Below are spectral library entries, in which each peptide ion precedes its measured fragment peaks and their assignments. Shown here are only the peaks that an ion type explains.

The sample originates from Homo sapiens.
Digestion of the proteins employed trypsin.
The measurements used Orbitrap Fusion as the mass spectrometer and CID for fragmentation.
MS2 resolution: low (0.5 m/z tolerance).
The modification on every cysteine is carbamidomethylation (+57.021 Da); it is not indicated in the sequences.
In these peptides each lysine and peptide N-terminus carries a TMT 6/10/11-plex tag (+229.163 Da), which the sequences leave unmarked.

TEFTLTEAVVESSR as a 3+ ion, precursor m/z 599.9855
262.12 28 y2+
349.16 42 y3+
460.35 29 b2+
478.29 57 y4+
526.36 32 b7++
561.90 100 b8++
577.27 64 y5+
593.98 74 parent-H2O+++
611.17 94 b9++
658.28 27 y6-H2O+
661.19 43 b10++
676.42 44 y6+
708.21 26 b4+
725.25 64 b11++
821.35 29 b5+
Posterior probability: 99%

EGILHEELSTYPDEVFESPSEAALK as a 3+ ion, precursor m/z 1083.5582
642.34 43 b4+
857.51 33 b13++
944.51 100 y7+
945.47 43 y7+ isotope
971.94 60 b15++
1031.48 62 y8+
1032.52 43 y8+ isotope
1041.19 35 y17-H2O++
1044.99 58 b16++
1109.62 88 b17++
1152.81 34 b18++
1160.56 48 y9+
1245.40 38 b20++
1304.17 38 y21++
1307.63 66 y10+
1308.70 43 y10+ isotope
1320.62 33 b10-H2O+
1345.51 36 b22++
1380.89 33 b23++
1437.47 67 b24++
1501.65 51 b11+
1502.66 47 b11+ isotope
1747.81 53 y14+
1748.82 58 y14+ isotope
Posterior probability: 99%

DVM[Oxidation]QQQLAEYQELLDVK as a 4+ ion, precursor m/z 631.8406
376.18 71 y1+
473.29 23 y6++
475.30 34 y2+
580.58 31 b8++
590.29 56 y3+
683.24 22 y9++
717.42 100 b10-H2O++
719.27 31 b4+
781.53 22 b11-H2O++
830.30 21 b5-NH3+
847.21 23 b5+
855.17 27 b12++
Posterior probability: 99%